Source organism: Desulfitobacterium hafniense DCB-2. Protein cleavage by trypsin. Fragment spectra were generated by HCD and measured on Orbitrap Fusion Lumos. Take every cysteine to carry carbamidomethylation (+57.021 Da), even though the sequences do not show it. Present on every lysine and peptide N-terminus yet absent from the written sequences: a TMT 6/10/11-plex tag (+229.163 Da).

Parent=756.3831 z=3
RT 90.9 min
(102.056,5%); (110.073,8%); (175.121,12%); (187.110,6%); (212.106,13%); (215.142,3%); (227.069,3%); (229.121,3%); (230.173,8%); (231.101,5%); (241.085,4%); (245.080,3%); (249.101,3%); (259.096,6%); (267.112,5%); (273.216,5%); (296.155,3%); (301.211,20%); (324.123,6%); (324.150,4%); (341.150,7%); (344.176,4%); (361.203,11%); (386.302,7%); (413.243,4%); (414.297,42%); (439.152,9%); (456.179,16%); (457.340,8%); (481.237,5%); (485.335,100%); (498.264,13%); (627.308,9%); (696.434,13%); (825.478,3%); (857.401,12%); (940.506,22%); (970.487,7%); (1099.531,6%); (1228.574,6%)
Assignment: ALAPNEDVEELTEEHWR (99%)
Modified residues: only the fixed ones | Formula: C96[13C]4H152N25[15N]O34 | Precursor error: +9.1 ppm | Matched intensity: 94% | Bonds covered: 14 of 16 | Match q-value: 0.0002 | Species: Desulfitobacterium hafniense | Observed mass: 2266.127 Da
Fragment annotation: 175.121 is y1+ +R, 361.203 is y2+ +W, 498.264 is y3+ +H, 627.308 is y4+ +E, 857.401 is y6+ +TE, 970.487 is y7+ +L, 1099.531 is y8+ +E, 1228.574 is y9+ +E, 301.211 is b1+ +A, 414.297 is b2+ +L, 485.335 is b3+ +A, 696.434 is b5+ +PN, 825.478 is b6+ +E, 940.506 is b7+ +D, 344.176 is y2-NH3+, 481.237 is y3-NH3+, 273.216 is a1+, 386.302 is a2+, 457.340 is a3+, 212.106 is int. PN, 215.142 is int. LT, 227.069 is int. ED-H2O, 229.121 is int. VE, 231.101 is int. TE, 241.085 is int. EE-H2O, 245.080 is int. ED, 249.101 is int. EH-H2O, 259.096 is int. EE, 267.112 is int. EH, 296.155 is int. HW-CO, 324.150 is int. HW, 341.150 is int. PNE, 456.179 is int. PNED, 102.056 is imm. E, 110.073 is imm. H, 230.173 is intact tag